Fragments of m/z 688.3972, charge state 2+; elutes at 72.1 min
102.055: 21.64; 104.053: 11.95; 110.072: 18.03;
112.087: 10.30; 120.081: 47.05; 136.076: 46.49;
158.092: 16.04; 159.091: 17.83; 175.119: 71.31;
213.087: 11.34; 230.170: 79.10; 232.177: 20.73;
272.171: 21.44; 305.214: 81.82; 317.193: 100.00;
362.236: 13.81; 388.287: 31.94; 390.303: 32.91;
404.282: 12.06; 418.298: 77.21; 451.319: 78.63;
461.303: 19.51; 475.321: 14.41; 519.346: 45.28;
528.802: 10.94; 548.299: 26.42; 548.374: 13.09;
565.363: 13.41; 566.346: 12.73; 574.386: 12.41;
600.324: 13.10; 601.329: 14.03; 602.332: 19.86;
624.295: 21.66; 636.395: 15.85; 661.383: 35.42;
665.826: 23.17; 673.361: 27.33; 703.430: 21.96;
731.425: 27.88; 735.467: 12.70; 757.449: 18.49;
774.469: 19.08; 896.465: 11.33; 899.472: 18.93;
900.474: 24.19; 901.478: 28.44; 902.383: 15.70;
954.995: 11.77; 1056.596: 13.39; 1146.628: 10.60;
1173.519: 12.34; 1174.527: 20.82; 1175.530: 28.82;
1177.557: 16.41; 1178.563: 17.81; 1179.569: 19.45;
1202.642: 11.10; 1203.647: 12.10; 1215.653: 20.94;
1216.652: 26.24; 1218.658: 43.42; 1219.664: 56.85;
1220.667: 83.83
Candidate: [TMTpro]-GVLEALGDAAR
Reliability: near certain
Other contenders: n/a
Matched intensity: 24%; Cleavages seen: 7 of 10; Observed mass: 1374.780 Da; Order not fixed by the main ion series: L6-D8
Peak identities: 102.055 immonium E, 112.087 immonium R-17, 158.092 y1-17, 175.119 y1, 305.214 intact tag, 317.193 y3, 362.236 b1, 461.303 b2, 574.386 b3, 673.361 y7, 703.430 b4, 774.469 b5

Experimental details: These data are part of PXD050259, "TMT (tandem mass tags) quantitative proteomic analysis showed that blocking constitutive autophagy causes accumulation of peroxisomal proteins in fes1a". Derived from Arabidopsis thaliana. Sample conditions: material: seedlings; medium: MS solid medium. The proteins were cleaved with trypsin. Fragment spectra were generated by HCD and measured on Q Exactive HF.